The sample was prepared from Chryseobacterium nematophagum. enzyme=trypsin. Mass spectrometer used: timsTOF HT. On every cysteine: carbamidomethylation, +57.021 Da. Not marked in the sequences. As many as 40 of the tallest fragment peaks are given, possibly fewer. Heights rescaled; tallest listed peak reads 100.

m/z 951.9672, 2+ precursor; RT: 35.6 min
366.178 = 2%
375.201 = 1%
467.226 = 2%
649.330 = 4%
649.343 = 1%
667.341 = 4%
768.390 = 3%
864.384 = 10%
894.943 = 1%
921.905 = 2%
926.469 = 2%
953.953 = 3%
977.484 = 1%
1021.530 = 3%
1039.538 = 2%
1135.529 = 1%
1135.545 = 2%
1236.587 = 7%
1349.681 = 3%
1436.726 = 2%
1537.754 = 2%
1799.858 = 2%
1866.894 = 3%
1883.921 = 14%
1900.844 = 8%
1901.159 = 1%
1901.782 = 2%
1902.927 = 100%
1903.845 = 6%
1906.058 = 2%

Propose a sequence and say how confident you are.
N(+0.98)HLTSLTGTLPNYDNNK (85%); or anything else (15%)

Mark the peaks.
b3 (366.18), y3 (375.20), b4 (467.23), b6-H2O (649.33), b6 (667.34), b7 (768.39), y7 (864.38), b9 (926.47), y8 (977.48), b10-H2O (1021.53), b10 (1039.54), y10 (1135.55), y11 (1236.59), y12 (1349.68), y13 (1436.73), y14 (1537.75), parent (1902.93)

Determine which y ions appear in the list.
y3, y7, y8, y10, y11, y12, y13 and y14.

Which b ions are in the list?
b3, b4, b6, b7, b9 and b10.